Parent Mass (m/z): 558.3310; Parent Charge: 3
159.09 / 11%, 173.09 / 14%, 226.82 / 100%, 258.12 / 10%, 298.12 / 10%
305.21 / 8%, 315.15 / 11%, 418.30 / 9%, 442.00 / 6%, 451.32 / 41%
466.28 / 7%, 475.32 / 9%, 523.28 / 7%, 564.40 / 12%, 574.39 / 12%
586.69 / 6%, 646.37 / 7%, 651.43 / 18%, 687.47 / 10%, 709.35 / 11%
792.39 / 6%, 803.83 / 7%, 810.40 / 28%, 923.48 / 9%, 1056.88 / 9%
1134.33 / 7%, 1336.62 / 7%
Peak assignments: 451.32: y1 +K(+304.21), 564.40: y2 +L, 651.43: y3 +S, 523.28: b2 +(+304.21)-SM, 709.35: b4 +GE, 810.40: b5 +T, 923.48: b6 +L, 792.39: b5-H2O, 305.21: intact tag
Sequences that fit: {"(+304.21)-SMGETLVSLK(+304.21)": "99%"}
Modifications: a TMTpro tag on the N-terminus and a TMTpro tag on K10
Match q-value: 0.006
Source protein: Putative septation protein SpoVG (spoVG, Q6MJH6)

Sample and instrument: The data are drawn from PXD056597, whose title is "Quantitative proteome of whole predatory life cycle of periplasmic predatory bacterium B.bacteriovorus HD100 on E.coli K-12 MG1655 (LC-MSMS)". Organism: Bdellovibrio bacteriovorus HD100. Experimental condition: strain: HD100 and K-12 MG1655; material: cell pellet; genotype: wild type; medium: Ca/HEPES buffer. Digest: trypsin. Spectrometer: Orbitrap Fusion Lumos.